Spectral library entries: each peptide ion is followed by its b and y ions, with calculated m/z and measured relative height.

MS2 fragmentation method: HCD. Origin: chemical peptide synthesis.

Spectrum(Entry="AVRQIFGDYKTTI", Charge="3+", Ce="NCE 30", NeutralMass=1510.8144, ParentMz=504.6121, mz=np.array([132.102, 171.113, 228.140, 233.150, 284.682, 327.214, 455.272, 462.292, 568.357, 625.356, 640.343, 671.362, 690.867, 715.425, 740.383, 772.446, 797.404, 887.473, 944.472, 1050.537]), h=np.array([173, 91, 90, 44, 79, 65, 492, 119, 999, 278, 32, 80, 59, 152, 67, 31, 464, 72, 116, 63]), assignment=["y1+", "b2+", "b4++", "y2+", "b5++", "b3+", "b4+", "y4+", "b5+", "y5+", "b11++", "y11++", "b12++", "b6+", "y6+", "b7+", "y7+", "b8+", "y8+", "b9+"])

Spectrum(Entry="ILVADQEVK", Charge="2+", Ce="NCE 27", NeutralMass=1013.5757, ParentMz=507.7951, mz=np.array([147.113, 227.175, 246.181, 326.244, 394.711, 451.253, 503.282, 618.309, 689.346, 788.415, 901.499]), h=np.array([21, 445, 21, 39, 68, 20, 31, 83, 324, 999, 168]), assignment=["y1+", "b2+", "y2+", "b3+", "y7++", "y8++", "y4+", "y5+", "y6+", "y7+", "y8+"])

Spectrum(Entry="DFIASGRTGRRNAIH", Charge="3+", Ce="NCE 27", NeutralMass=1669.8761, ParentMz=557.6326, mz=np.array([156.077, 263.103, 376.187, 531.278, 612.837, 648.356, 701.869, 704.898, 758.411]), h=np.array([999, 311, 83, 86, 126, 531, 61, 290, 205]), assignment=["y1+", "b2+", "b3+", "b10++", "y11++", "y12++", "b13++", "y13++", "b14++"])

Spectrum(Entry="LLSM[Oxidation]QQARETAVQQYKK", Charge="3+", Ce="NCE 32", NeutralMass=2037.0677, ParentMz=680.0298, mz=np.array([147.113, 227.175, 275.208, 314.207, 397.232, 438.271, 566.330, 623.316, 625.846, 661.365, 694.388, 717.360, 725.394, 788.397, 789.423, 793.457, 862.941, 864.494, 906.457, 962.999, 965.541, 1094.584]), h=np.array([71, 220, 84, 39, 14, 42, 49, 12, 26, 73, 66, 13, 88, 12, 180, 53, 136, 55, 999, 142, 21, 16]), assignment=["y1+", "b2+", "y2+", "b3+", "y6++", "y3+", "y4+", "b11++", "y10++", "y11++", "y5+", "b6+", "y12++", "b7+", "y13++", "y6+", "y14++", "y7+", "y15++", "y16++", "y8+", "y9+"])

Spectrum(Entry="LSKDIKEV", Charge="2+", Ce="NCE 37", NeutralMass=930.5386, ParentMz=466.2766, mz=np.array([118.086, 201.123, 247.129, 329.218, 343.216, 366.219, 375.224, 407.737, 409.735, 444.245, 488.308, 557.329, 603.335, 685.424, 731.430, 814.467, 818.462]), h=np.array([291, 312, 60, 132, 43, 129, 629, 71, 182, 999, 208, 225, 270, 43, 177, 22, 243]), assignment=["y1+", "b2+", "y2+", "b3+", "b6++", "y6++", "y3+", "b7++", "y7++", "b4+", "y4+", "b5+", "y5+", "b6+", "y6+", "b7+", "y7+"])

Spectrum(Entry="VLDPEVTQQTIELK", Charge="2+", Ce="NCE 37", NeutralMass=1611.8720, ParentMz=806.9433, mz=np.array([147.113, 213.160, 260.197, 328.187, 389.239, 425.239, 480.772, 502.324, 554.282, 603.371, 643.354, 653.350, 731.430, 754.398, 859.488, 960.536, 1010.515, 1059.604, 1111.563, 1188.647, 1285.700, 1400.727]), h=np.array([406, 638, 580, 404, 377, 79, 16, 335, 315, 450, 179, 119, 326, 16, 257, 999, 17, 510, 13, 240, 339, 97]), assignment=["y1+", "b2+", "y2+", "b3+", "y3+", "b4+", "y8++", "y4+", "b5+", "y5+", "y11++", "b6+", "y6+", "b7+", "y7+", "y8+", "b9+", "y9+", "b10+", "y10+", "y11+", "y12+"])

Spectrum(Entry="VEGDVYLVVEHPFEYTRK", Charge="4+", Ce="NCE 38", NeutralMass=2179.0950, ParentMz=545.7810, mz=np.array([147.113, 229.118, 284.166, 286.140, 303.214, 401.167, 404.262, 470.748, 500.235, 539.277, 567.325, 603.799, 653.333, 663.298, 696.367, 702.867, 759.409, 776.383, 840.941, 843.436, 940.489, 1077.548, 1206.590, 1305.659]), h=np.array([102, 219, 19, 59, 34, 319, 41, 136, 114, 247, 92, 66, 205, 77, 105, 229, 103, 25, 30, 132, 999, 105, 69, 37]), assignment=["y1+", "b2+", "y4++", "b3+", "y2+", "b4+", "y3+", "y7++", "b5+", "y8++", "y4+", "y9++", "y10++", "b6+", "y5+", "y11++", "y12++", "b7+", "y13++", "y6+", "y7+", "y8+", "y9+", "y10+"])

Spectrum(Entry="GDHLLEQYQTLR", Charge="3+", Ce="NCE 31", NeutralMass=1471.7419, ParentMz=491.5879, mz=np.array([175.119, 195.129, 212.103, 259.158, 268.645, 288.203, 310.115, 333.166, 340.690, 389.251, 397.196, 404.719, 423.199, 478.727, 517.309, 536.283, 593.280, 665.325, 680.373, 793.384, 808.431, 956.447]), h=np.array([230, 11, 25, 34, 10, 155, 255, 71, 73, 899, 76, 4, 418, 38, 999, 350, 6, 329, 503, 278, 50, 45]), assignment=["y1+", "y3++", "b4++", "y4++", "b5++", "y2+", "b3+", "b6++", "y5++", "y3+", "b7++", "y6++", "b4+", "b8++", "y4+", "b5+", "b10++", "b6+", "y5+", "b7+", "y6+", "b8+"])

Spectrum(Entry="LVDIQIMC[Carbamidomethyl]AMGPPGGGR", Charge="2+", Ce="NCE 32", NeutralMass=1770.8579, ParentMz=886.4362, mz=np.array([175.119, 213.160, 232.140, 289.162, 328.187, 346.183, 441.271, 443.236, 540.289, 569.329, 597.310, 682.413, 728.351, 799.388, 813.454, 959.419, 1090.459, 1203.543, 1331.602, 1444.686]), h=np.array([31, 154, 17, 29, 723, 54, 114, 102, 562, 219, 675, 100, 329, 287, 21, 600, 999, 586, 377, 20]), assignment=["y1+", "b2+", "y2+", "y3+", "b3+", "y4+", "b4+", "y5+", "y6+", "b5+", "y7+", "b6+", "y8+", "y9+", "b7+", "y10+", "y11+", "y12+", "y13+", "y14+"])

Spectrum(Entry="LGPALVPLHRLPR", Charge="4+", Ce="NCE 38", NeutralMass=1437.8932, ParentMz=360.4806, mz=np.array([171.113, 175.119, 193.132, 268.166, 271.182, 272.172, 296.856, 339.203, 339.712, 385.256, 396.254, 444.780, 452.287, 494.314, 541.357, 550.856, 551.355, 586.375, 678.416, 791.500, 888.553]), h=np.array([48, 207, 21, 144, 29, 154, 13, 261, 279, 165, 279, 999, 82, 100, 26, 50, 37, 93, 38, 18, 39]), assignment=["b2+", "y1+", "y3++", "b3+", "y4++", "y2+", "y7+++", "b4+", "y5++", "y3+", "y6++", "y7++", "b5+", "y8++", "y4+", "y9++", "b6+", "y10++", "y5+", "y6+", "y7+"])

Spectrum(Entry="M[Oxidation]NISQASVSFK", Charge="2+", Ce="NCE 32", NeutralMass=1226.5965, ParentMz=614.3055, mz=np.array([147.113, 262.086, 294.181, 375.170, 381.213, 462.202, 480.282, 567.314, 638.351, 766.409, 853.441, 966.525, 1080.568]), h=np.array([180, 525, 102, 378, 295, 18, 81, 138, 246, 124, 999, 276, 85]), assignment=["y1+", "b2+", "y2+", "b3+", "y3+", "b4+", "y4+", "y5+", "y6+", "y7+", "y8+", "y9+", "y10+"])